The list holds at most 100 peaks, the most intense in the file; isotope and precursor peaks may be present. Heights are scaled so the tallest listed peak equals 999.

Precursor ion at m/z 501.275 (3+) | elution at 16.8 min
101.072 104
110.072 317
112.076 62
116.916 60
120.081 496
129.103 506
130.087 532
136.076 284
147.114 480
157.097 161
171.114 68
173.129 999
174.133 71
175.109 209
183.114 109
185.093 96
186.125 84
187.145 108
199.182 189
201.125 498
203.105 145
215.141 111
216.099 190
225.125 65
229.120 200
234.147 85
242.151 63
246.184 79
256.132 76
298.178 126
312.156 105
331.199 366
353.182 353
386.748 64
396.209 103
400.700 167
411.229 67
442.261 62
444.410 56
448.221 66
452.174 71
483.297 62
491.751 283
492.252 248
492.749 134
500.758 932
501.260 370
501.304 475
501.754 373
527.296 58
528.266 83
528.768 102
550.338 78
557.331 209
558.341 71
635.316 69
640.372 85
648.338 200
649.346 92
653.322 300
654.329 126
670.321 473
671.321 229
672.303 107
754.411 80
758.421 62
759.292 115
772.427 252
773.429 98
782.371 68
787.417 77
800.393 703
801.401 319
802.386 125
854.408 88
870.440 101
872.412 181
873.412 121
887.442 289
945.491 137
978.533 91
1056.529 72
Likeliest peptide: TTLIQSAM(ox)IDHKK [0.99]
Matched intensity: 21%
Backbone bonds with an ion: 6 of 12
Protein: Uncharacterized mitochondrial carrier YFR045W (YFR045W, P43617)
Location: 125-137
Order not fixed by the main ion series: L3-Q5, S6-A7, D10-K12
Explained peaks:
ion	m/z
y1-NH3	130.087
y1-H2O	129.103
y1	147.114
immonium H	110.072
b5	557.331
a2	175.109
b2	203.105
y8	945.491
b3-H2O	298.178
immonium Q	101.072
y9-NH3++	528.768
b2-H2O	185.093
y5	640.372
y9-H2O++	528.266
y6	787.417
y9-NH3	1056.529
y4	527.296

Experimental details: Sample organism: Saccharomyces cerevisiae. Sample details: material: mitochondria; genotype: fmp40 deletion; method: Orbitrap Exploris 480, DDA positive mode. Protease for the digest: trypsin. MS2 fragmentation method: HCD.